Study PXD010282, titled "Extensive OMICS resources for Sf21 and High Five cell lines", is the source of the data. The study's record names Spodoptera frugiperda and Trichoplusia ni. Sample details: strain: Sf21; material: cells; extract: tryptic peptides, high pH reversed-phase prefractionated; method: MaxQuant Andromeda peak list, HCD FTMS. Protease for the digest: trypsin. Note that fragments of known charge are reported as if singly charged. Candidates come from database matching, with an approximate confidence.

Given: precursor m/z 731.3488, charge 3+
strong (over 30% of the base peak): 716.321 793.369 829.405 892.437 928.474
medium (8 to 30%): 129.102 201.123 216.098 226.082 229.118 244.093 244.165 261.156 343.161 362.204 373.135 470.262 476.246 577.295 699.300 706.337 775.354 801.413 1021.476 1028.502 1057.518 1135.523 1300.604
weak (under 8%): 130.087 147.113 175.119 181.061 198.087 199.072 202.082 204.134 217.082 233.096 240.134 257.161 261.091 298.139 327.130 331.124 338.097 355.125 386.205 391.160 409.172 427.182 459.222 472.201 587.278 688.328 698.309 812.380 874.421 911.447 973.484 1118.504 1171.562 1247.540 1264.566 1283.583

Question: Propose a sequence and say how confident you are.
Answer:
#1 KQESNEIVENEVSETNTGGK: 99%

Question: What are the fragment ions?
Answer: 147.113: y_1; 204.134: y_2; 261.156: y_3; 362.204: y_4; 476.246: y_5; 577.295: y_6; 706.337: y_7; 793.369: y_8; 892.437: y_9; 1021.476: y_10; 1135.523: y_11; 1264.566: y_12; 257.161: b_2; 386.205: b_3; 587.278: b_5; 716.321: b_6; 829.405: b_7; 928.474: b_8; 1057.518: b_9; 1171.562: b_10; 1300.604: b_11; 129.102: y_1-H2O; 130.087: y_1-NH3; 459.222: y_5-NH3; 688.328: y_7-H2O; 775.354: y_8-H2O; 874.421: y_9-H2O; 1118.504: y_11-NH3; 1247.540: y_12-NH3; 240.134: b_2-NH3; 698.309: b_6-H2O; 699.300: b_6-NH3; 812.380: b_7-NH3; 911.447: b_8-NH3; 1283.583: b_11-NH3; 801.413: a_7; 198.087: int(TN-H2O); 199.072: int(ES-H2O); 201.123: int(VE-CO); 202.082: int(SN); 216.098: int(TN); 217.082: int(ES); 226.082: int(NE-H2O); 229.118: int(VE); 244.093: int(NE); 331.124: int(ESN); 343.161: int(VEN); 355.125: int(ENE-H2O); 373.135: int(ENE); 472.201: int(VENE)

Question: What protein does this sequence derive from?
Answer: Cell cycle checkpoint protein RAD17 isoform X1 (LOC118269315, A0A9R0D4S0, Spodoptera frugiperda), residues 37 to 56.